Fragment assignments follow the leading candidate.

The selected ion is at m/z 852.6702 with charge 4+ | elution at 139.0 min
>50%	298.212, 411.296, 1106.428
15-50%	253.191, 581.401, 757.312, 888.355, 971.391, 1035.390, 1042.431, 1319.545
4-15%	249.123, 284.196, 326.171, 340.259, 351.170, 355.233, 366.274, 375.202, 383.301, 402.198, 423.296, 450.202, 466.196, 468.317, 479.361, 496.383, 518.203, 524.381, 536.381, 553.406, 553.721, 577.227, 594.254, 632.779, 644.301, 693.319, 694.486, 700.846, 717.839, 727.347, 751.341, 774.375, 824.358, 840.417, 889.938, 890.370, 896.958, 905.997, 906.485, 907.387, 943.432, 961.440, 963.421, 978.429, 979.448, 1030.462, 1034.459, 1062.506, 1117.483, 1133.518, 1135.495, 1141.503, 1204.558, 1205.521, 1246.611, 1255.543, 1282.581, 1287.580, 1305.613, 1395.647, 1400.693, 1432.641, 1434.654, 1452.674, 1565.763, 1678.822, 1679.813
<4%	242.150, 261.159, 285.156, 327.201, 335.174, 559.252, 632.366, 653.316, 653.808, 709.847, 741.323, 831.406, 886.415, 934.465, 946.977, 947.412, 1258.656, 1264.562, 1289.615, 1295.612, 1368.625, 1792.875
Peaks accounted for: 351.170 y3; 466.196 y4; 594.254 y5; 757.312 y6; 888.355 y7; 1035.390 y8; 518.203 y8^2+; 1106.428 y9; 553.721 y9^2+; 1319.545 y11; 1432.641 y12; 961.440 y17^2+; 298.212 b3; 411.296 b4; 524.381 b5; 581.401 b6; 694.486 b7; 402.198 y4-CH4SO; 577.227 y5-NH3; 693.319 y6-CH4SO; 824.358 y7-CH4SO; 971.391 y8-CH4SO; 1042.431 y9-CH4SO; 1141.503 y10-CH4SO; 1255.543 y11-CH4SO; 1368.625 y12-CH4SO; 905.997 b19-H2O^2+; 383.301 a4; 496.383 a5; 553.406 a6; 242.150 internal VAA; 249.123 internal TF; 261.159 internal FI; 284.196 internal LLG; 285.156 internal NVA; 327.201 internal INV; 340.259 internal LLL; 375.202 internal FIN
Proposed peptides: {"ALLLLGLSSGPDHPDVAATFINVAM[Oxidation]MYQDM[Oxidation]GK": "98%"}
Theoretical neutral mass: 3406.6611 Da
Bonds covered: 15 of 31
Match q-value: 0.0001
Precursor neutral mass: 3406.652 Da
Order not shown by the fragments: A1-L3, S8-D15, V16-F20, N22-V23, M30-K32

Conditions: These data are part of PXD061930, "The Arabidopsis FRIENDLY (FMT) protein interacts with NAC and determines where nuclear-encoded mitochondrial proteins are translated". The sample was sourced from Arabidopsis thaliana. Sample details: material: seedlings; time: 8 days growth, 6 h biotin labelling; medium: liquid medium; extract: streptavidin-purified biotinylated proteins, on-bead trypsin digest. The proteins were cleaved with trypsin. The instrument in this experiment was Q Exactive Plus.